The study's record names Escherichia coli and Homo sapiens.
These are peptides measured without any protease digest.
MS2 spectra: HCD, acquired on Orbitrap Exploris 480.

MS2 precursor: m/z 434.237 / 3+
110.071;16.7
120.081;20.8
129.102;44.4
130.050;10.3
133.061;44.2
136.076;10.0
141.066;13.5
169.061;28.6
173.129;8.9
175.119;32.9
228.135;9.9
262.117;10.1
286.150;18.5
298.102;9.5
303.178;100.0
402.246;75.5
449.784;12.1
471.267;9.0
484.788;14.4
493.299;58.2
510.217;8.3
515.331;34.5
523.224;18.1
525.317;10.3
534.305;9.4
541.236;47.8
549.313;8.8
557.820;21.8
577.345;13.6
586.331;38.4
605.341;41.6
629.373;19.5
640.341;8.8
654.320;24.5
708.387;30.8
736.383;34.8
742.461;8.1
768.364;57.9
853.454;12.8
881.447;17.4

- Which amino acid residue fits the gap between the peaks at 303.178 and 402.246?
  Observed difference: 99.068. Matching residue: valine (V). Residue mass: 99.068.

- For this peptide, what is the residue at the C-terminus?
  Residue: arginine (R).

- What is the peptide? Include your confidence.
  EGESRLNLVQR
Certainty: firm, 99%

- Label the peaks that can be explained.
  b2-18 169.061; y1 175.119; int LN 228.135; y2-17 286.150; b3-18 298.102; y2 303.178; y3 402.246; y7^2 449.784; int SRLN 471.267; y8-17^2 484.788; y8^2 493.299; y4 515.331; b5-18 541.236; y9-17^2 549.313; y9^2 557.820; y10^2 586.331; y5 629.373; b6-18 654.320; y6 742.461; b7-18 768.364; b8-18 881.447

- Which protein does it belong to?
  L-lactate dehydrogenase B chain (LDHB, P07195, Homo sapiens), residues 103 to 113 (not unique: other genes encoding it, 1).